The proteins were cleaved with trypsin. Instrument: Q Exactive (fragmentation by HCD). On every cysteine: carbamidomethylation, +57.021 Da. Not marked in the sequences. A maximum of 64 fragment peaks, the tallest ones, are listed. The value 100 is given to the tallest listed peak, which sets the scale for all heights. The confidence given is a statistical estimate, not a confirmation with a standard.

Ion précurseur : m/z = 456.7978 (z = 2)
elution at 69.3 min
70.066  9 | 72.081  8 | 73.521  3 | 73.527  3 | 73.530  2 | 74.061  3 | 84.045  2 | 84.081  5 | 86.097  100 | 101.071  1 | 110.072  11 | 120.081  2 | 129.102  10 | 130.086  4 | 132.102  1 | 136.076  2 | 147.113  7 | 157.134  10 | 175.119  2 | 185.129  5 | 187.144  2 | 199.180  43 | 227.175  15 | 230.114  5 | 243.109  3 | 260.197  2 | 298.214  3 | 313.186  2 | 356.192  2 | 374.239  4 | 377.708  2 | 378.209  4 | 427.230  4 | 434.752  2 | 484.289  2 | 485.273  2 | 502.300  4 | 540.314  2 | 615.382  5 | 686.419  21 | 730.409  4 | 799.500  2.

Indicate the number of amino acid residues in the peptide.
Peptide length = 8 residues.

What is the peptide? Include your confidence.
LLAIQNIK (prob. 99%)

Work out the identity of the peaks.
84.045 is imm(Q-NH3), 84.081 is imm(K-NH3), 86.097 is imm(L/I), 101.071 is imm(Q), 129.102 is y1-H2O, 130.086 is y1-NH3, 147.113 is y1, 157.134 is int. LA-CO, 185.129 is int. LA, 199.180 is a2, 227.175 is b2, 243.109 is int. QN, 260.197 is y2, 298.214 is b3, 313.186 is int. AIQ, 356.192 is int. IQN, 374.239 is y3, 427.230 is int. AIQN, 484.289 is y4-H2O, 485.273 is y4-NH3, 502.300 is y4, 615.382 is y5, 686.419 is y6, 799.500 is y7